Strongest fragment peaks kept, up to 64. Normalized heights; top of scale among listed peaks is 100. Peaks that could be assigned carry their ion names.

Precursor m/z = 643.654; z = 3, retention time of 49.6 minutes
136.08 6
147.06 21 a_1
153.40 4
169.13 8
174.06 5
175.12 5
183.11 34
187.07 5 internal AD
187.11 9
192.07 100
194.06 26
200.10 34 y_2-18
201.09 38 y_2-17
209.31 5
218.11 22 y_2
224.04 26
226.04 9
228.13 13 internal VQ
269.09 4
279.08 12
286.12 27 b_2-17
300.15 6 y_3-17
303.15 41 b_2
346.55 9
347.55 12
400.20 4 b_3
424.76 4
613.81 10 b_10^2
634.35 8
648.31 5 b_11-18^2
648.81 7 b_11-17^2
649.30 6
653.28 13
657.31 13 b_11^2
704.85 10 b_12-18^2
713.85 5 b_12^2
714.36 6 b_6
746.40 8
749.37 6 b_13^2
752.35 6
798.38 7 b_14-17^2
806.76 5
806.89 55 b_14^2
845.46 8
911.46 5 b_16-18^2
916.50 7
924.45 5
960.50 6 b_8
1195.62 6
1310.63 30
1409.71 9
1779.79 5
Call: C[Propionamide]KPVNTFVHESLADVQA (0.99)
Calculated monoisotopic mass: 1927.9462 Da
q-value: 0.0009
Specificity: one end was not made by the enzyme
Order not fixed by the main ion series: C1-K2, V4-T6, F7-V8, H9-E10, Q16-A17

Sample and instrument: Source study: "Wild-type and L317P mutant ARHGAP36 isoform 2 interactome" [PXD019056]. Organism: Mus musculus. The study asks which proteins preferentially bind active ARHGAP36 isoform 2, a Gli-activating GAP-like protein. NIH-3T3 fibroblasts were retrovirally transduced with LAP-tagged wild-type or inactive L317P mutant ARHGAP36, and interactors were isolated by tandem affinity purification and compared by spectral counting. Sample details: strain: NIH-3T3; material: fibroblast cells; treatment: retroviral transduction of ARHGAP36-LAP; time: 24 hours after transduction; medium: DMEM with 10% calf serum; extract: LAP tandem affinity purification (anti-GFP and S-protein beads), on-bead digest. Proteins were proteolysed with trypsin.